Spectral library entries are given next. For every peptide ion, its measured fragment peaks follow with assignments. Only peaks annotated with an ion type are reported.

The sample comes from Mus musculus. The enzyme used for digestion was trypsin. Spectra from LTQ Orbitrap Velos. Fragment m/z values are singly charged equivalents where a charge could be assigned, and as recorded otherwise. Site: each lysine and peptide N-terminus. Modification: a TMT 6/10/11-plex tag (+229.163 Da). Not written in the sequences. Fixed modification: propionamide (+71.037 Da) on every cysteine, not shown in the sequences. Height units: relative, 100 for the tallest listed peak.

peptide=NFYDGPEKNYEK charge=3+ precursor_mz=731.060
230.171 6 whole tag
344.214 1 b1
376.270 1 y1
491.279 1 b2
570.348 2 y5^2+
705.382 1 b8^2+
762.405 1 b9^2+
769.371 10 b4
850.948 1 y10^2+
908.468 1 b11^2+
1422.803 12 y8
2191.169 100 precursor
ID confidence: 0.99